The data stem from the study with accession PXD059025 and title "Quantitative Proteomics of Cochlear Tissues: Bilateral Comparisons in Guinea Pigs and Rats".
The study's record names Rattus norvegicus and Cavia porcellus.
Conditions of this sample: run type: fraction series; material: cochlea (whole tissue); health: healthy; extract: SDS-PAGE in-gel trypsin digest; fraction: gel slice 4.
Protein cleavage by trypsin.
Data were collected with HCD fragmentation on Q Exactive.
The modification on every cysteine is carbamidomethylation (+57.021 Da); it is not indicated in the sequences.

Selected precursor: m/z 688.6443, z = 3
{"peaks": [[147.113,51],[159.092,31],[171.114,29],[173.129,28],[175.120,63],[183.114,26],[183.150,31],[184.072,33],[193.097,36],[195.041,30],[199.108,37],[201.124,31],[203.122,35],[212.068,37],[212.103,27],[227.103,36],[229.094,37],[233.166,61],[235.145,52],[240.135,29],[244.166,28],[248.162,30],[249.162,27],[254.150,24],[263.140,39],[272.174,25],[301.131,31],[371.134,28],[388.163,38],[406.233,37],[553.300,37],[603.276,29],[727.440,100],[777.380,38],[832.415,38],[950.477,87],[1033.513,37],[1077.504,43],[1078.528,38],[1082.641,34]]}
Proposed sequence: NNGFFSYHM(+15.99)PNWFGTTK
ID confidence: 90%
Runners-up: none found
Modifications: oxidation on M9; Chemical formula: C96H126N24O26S; Precursor error: +5.6 ppm; Intensity explained: 28%; Cleavages seen: 6 of 16; Order not shown by the fragments: G3-M9, P10-W12, G14-T15
What each peak is: 147.113 is y1, 159.092 is W immonium, 212.068 is b2-NH3, 229.094 is b2, 248.162 is y2, 388.163 is int. SYH, 406.233 is y4, 553.300 is y5, 950.477 is y8, 1033.513 is y9-CH4SO